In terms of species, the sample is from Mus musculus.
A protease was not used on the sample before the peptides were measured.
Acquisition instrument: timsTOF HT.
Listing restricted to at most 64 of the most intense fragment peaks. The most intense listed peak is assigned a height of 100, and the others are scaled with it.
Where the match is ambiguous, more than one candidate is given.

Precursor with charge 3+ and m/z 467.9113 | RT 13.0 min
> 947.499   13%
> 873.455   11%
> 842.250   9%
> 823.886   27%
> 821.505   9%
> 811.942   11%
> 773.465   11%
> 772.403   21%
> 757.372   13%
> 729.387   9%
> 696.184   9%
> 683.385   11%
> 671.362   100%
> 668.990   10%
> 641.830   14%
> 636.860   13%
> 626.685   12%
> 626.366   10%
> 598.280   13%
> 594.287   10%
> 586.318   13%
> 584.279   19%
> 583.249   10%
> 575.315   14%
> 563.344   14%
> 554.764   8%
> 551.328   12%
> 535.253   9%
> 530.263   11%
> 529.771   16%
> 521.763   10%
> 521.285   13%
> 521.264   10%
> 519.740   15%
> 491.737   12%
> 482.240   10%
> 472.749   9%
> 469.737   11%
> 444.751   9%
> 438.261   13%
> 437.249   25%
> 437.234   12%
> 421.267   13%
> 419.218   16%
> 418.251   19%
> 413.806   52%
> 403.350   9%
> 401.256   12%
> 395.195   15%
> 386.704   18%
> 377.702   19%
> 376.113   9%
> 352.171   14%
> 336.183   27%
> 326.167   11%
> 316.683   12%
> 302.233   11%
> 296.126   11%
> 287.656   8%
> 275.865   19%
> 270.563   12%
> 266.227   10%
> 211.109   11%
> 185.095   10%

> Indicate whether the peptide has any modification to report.
No, nothing to report.

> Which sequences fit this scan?
  ETLNATTPHYVR (confidence 99%)

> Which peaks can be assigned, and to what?
y4^2 287.656; b3-18 326.167; y5^2 336.183; y6-18^2 377.702; y6^2 386.704; y7^2 437.234; y3 437.249; y8^2 472.749; y9-17^2 521.264; y9-17^2 iso1 521.763; y9^2 529.771; y10^2 586.318; y5 671.362; y6 772.403; y7 873.455

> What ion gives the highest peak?
Ion y5 is the peak at m/z 671.362: the last 5 residues (PHYVR), charge 1+.